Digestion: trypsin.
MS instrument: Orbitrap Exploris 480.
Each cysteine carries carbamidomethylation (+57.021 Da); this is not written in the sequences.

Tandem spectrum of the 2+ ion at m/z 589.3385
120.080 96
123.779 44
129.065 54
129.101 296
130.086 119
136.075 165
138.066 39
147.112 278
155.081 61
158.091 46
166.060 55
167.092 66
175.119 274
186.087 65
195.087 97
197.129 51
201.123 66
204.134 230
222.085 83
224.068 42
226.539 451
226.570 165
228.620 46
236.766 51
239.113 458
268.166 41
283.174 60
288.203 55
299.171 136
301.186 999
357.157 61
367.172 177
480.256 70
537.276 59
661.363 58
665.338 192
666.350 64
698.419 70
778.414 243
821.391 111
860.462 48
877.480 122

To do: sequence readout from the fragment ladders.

Charge 2+ and m/z 589.3385 put the neutral mass of the precursor at 1176.662 Da.

Reading the y ions from the C-terminus, with water plus a proton (19.018) as the start:
y1 147.112: +128.094 = K
y2 204.134: +57.022 = G
y3 301.186: +97.052 = P
y(n) 698.419: +397.233 = a gap, left open
From the last y ion to the whole peptide (MH+): 479.25 = a gap, left open

b fragments, read from the N-terminus, starting with one proton (1.007):
b2 239.113: +238.106 = tentatively H + T, order unknown
b3 367.172: +128.059 = Q
b4 480.256: +113.084 = L/I
b5 537.276: +57.020 = G
b6 665.338: +128.062 = Q
b7 778.414: +113.076 = L/I
b8 877.480: +99.066 = V
Going from the last b ion to the whole peptide (MH+ minus water): 282.18 = a gap, left open

These singly charged ions give only part of the sequence: <238.106>QLGQLVPGK. Read L as L or I.

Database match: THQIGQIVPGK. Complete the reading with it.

TH accounts for the 238.106 gap (calc. 238.107).
The whole peptide comes to 1176.662 Da, against 1176.662 measured.

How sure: very high, 99%
Interpreted peaks:
147.112: y1+
204.134: y2+
301.186: y3+
698.419: y7+
239.113: b2+
367.172: b3+
480.256: b4+
537.276: b5+
665.338: b6+
778.414: b7+
877.480: b8+
129.101: y1-H2O+
130.086: y1-NH3+
283.174: y3-H2O+
860.462: b8-NH3+
155.081: internal PG
158.091: internal GQ-CO
186.087: internal GQ
197.129: internal VP
299.171: internal QIG